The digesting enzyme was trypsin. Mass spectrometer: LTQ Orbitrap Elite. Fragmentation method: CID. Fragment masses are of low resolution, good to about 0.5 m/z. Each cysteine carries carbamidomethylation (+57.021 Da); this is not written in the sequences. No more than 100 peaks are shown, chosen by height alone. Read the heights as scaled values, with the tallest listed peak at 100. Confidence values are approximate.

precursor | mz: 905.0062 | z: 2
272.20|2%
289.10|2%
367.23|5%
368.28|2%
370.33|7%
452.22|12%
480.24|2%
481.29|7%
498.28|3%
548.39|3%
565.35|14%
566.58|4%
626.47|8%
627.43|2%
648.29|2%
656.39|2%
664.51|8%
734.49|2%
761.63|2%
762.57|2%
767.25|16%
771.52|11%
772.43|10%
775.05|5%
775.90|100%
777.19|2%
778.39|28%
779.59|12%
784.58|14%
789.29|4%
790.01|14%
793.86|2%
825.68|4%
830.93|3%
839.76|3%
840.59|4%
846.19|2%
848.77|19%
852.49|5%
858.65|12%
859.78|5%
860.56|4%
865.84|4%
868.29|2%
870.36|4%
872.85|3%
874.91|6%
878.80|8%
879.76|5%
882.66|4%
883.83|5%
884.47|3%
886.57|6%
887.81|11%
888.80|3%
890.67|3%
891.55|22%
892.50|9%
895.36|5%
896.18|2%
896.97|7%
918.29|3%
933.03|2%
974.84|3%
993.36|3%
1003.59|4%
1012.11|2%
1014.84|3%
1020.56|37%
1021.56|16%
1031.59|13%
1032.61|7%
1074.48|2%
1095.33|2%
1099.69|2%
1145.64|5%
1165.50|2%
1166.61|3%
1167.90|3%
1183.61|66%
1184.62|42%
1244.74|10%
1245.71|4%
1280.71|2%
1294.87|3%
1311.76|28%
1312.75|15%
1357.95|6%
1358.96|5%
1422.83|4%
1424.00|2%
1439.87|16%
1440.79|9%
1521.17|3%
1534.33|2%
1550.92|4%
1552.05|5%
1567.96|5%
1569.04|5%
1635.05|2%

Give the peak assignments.
272.20: y2-NH3, 289.10: y2, 370.33: b3, 452.22: y3, 480.24: b4-H2O, 481.29: b4-NH3, 498.28: b4, 548.39: y4-NH3, 565.35: y4, 626.47: b5, 627.43: b5 iso1, 656.39: y10²⁺, 664.51: y5, 771.52: b6-H2O, 775.90: y12-H2O²⁺, 778.39: y6, 784.58: y12²⁺, 848.77: y13²⁺, 891.55: y7, 892.50: y7 iso1, 1020.56: y8, 1021.56: y8 iso1, 1031.59: b8, 1032.61: b8 iso1, 1145.64: b9, 1166.61: y9-NH3, 1183.61: y9, 1184.62: y9 iso1, 1244.74: b10, 1245.71: b10 iso1, 1311.76: y10, 1312.75: y10 iso1, 1357.95: b11, 1358.96: b11 iso1, 1422.83: y11-NH3, 1424.00: y11-NH3 iso1, 1439.87: y11, 1440.79: y11 iso1, 1550.92: y12-NH3, 1552.05: y12-NH3 iso1, 1567.96: y12, 1569.04: y12 iso1, 1635.05: b13

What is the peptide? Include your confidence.
LKQQKYEINVLYNR, high

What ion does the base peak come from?
m/z 775.90 represents y12-H2O²⁺, namely the last 12 residues (QQKYEINVLYNR), charge 2+ after loss of water.

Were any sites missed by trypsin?
Yes: after K2 and K5 (2 in all).

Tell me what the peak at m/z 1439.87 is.
m/z 1439.87 is labelled y11, which refers to the last 11 residues (QKYEINVLYNR), charge 1+.